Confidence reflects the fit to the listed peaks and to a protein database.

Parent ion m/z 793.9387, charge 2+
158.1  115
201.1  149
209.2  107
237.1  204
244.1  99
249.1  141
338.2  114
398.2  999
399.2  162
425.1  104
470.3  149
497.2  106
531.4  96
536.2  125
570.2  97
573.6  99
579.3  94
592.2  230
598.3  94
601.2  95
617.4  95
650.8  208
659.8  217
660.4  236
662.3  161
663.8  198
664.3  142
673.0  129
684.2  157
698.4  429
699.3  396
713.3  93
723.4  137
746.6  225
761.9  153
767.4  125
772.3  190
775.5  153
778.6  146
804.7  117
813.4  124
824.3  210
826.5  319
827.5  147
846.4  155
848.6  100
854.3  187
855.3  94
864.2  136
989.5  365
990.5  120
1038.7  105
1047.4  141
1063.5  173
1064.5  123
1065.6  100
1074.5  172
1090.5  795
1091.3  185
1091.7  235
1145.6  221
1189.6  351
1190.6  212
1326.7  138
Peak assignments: 158.1 [y1-NH3]; 398.2 [b3]; 399.2 [b3 iso1]; 497.2 [b4]; 598.3 [b5]; 601.2 [y5]; 663.8 [y11++]; 698.4 [y6]; 826.5 [y7]; 827.5 [y7 iso1]; 989.5 [y8]; 990.5 [y8 iso1]; 1090.5 [y9]; 1189.6 [y10]; 1190.6 [y10 iso1]; 1326.7 [y11]
Proposed peptide: FIHVTYKPEVTPR
How sure: confident, 99%
Next best: nothing close
Mods: none; Molecular formula: C75H115N19O19; Explained intensity: 39%; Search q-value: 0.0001; Source protein: Probable cytosol aminopeptidase (pepA, Q11A96)

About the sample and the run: The sample was sourced from Trichodesmium erythraeum IMS101. The sample: strain: IMS101. Digested with trypsin. Tandem mass spectra were obtained on Orbitrap Fusion. Expect fragment mass errors of up to 0.5 m/z.